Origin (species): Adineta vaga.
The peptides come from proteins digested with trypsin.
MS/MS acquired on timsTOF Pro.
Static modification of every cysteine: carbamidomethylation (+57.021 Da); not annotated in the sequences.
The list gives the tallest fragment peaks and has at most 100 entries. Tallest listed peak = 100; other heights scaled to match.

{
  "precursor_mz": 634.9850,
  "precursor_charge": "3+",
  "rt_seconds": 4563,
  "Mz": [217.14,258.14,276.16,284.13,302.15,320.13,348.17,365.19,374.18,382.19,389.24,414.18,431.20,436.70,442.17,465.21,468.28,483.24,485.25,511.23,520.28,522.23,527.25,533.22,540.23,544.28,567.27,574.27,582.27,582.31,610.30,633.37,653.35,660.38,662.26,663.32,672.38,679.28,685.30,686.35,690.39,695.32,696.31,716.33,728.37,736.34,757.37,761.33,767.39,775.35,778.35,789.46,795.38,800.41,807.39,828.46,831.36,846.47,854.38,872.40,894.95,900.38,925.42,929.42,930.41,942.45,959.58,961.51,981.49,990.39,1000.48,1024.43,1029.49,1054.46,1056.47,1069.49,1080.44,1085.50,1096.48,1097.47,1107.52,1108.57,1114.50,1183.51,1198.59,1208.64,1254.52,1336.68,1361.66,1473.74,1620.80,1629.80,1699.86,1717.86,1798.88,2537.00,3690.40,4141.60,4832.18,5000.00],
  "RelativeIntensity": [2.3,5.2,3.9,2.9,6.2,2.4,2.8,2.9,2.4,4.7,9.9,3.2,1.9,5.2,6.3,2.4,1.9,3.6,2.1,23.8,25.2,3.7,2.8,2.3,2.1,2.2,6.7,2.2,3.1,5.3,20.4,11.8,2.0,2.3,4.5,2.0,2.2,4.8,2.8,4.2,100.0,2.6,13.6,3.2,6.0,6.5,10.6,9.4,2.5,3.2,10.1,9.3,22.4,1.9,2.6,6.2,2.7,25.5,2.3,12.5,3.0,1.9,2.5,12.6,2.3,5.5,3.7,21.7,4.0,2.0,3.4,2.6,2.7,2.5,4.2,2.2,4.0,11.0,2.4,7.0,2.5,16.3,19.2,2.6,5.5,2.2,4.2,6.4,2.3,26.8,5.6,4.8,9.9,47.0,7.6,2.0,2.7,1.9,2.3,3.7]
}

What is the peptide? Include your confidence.
* NAPFHEVFDGVGLMIEK, probability 0.99

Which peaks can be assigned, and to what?
  258.14 y2-H2O
  276.16 y2
  284.13 b5++
  302.15 int GLM
  320.13 int FDG
  374.18 int MIE
  389.24 y3
  414.18 int FHE
  511.23 int PFHE
  520.28 y4
  567.27 b5
  610.30 int PFHEV
  633.37 y5
  672.38 y6-H2O
  679.28 b6-NH3
  690.39 y6
  696.31 b6
  728.37 y13-H2O++
  757.37 int PFHEVF
  767.39 a7
  778.35 b7-NH3
  789.46 y7
  795.38 b7
  828.46 y8-H2O
  846.47 y8
  894.95 y16++
  925.42 b8-NH3
  942.45 b8
  961.51 y9
  1096.48 b10-H2O
  1097.47 b10-NH3
  1108.57 y10
  1114.50 b10
  1336.68 y12
  1473.74 y13
  1620.80 y14
  1699.86 y15-H2O
  1717.86 y15

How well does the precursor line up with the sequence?
The m/z should be 634.9855 in theory, so the error is -0.7 ppm.

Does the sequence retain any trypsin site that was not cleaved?
Count: 0.